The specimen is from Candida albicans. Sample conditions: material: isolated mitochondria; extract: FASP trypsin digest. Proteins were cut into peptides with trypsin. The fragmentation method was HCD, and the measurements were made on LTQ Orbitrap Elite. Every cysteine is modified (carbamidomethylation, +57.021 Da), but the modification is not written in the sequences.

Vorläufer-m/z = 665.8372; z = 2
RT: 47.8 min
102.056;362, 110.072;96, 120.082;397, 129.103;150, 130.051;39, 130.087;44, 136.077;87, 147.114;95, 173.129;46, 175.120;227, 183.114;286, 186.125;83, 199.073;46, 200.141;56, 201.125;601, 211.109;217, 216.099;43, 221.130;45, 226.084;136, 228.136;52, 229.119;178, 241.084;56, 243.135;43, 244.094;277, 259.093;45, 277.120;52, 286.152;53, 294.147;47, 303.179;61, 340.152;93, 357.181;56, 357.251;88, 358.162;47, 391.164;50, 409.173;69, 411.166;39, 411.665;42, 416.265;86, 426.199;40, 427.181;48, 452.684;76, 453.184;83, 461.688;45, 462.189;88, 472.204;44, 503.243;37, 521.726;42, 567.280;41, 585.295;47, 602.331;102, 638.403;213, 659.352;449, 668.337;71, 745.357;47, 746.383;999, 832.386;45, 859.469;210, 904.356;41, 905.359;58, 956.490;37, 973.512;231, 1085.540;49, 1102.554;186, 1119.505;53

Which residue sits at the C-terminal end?
R, that is, arginine.

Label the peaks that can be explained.
y1 (175.120); y2 (303.179); y3 (416.265); y5 (602.331); y6 (659.352); y7 (746.383); y8 (859.469); y9 (973.512); y10 (1102.554); b2 (229.119); b3 (358.162); b4 (472.204); b5 (585.295); y2-NH3 (286.152); y9-NH3 (956.490); b2-H2O (211.109); b3-H2O (340.152); b5-H2O (567.280); a1 (102.056); a2 (201.125); internal NL-CO (200.141); internal EN-CO (216.099); internal EN-H2O (226.084); internal NL (228.136); internal EL (243.135); internal EN (244.094); internal ENL (357.181)

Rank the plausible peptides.
  EVENLSGGELQR | 0.99

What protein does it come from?
Translation initiation factor RLI1 (RLI1, Q5AI20), residues 233 to 244.

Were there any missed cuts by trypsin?
None were missed.